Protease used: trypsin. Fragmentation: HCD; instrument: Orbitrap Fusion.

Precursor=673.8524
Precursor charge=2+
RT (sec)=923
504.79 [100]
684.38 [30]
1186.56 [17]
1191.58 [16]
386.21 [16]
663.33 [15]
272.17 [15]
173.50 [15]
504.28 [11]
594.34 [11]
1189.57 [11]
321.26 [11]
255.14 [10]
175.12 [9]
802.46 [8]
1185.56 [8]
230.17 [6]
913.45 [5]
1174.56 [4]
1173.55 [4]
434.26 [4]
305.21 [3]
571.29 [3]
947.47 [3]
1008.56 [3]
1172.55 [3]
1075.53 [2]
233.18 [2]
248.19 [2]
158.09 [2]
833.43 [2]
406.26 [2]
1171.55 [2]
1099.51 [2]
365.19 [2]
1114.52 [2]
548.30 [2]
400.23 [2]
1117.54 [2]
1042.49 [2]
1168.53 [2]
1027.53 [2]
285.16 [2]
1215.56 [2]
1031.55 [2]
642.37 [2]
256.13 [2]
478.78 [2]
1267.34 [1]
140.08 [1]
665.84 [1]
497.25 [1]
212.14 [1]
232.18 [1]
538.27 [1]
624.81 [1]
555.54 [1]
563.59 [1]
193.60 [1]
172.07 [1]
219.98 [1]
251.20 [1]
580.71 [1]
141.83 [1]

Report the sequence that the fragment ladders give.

At charge 2+, a precursor m/z of 673.8524 gives a neutral mass of 1345.690 Da.

We read the y series from the C-terminus, starting from water plus a proton (19.018):
y1 175.12: +156.10 = R
y2 272.17: +97.05 = P
y3 400.23: +128.06 = Q
y5 571.29: +171.06 = possibly G + N
y6 684.38: +113.09 = L/I
y8 913.45: +229.07 = possibly D + N
Delta (MH+ - last y): 433.25 = E with the terminal +304.21

b ladder from the N-terminus, baseline proton = 1.007:
b1 434.26: +433.25 = E with the terminal +304.21
b2 548.30: +114.04 = N
b3 663.33: +115.03 = D
b5 833.43: +170.10 = possibly A + V, or G + L/I
b6 947.47: +114.04 = N
b7 1075.53: +128.06 = Q
Last b ion to MH+ minus water: 253.16 = possibly P + R

Joining the ladders at b 833.43 and y 571.29: 57.02 = G

The matching sequence is [TMTpro]-ENDLGNQPR, which has a calculated mass of 1345.691 Da. These steps cannot tell L from I.

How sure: secure, 99%
Assignments:
| m/z | ion |
|---|---|
| 158.09 | y1-NH3 |
| 175.12 | y1 |
| 255.14 | y2-NH3 |
| 272.17 | y2 |
| 285.16 | int LGN |
| 305.21 | whole tag |
| 400.23 | y3 |
| 406.26 | a1 |
| 434.26 | b1 |
| 497.25 | y4-NH3 |
| 548.30 | b2 |
| 571.29 | y5 |
| 663.33 | b3 |
| 684.38 | y6 |
| 833.43 | b5 |
| 913.45 | y8 |
| 947.47 | b6 |
| 1075.53 | b7 |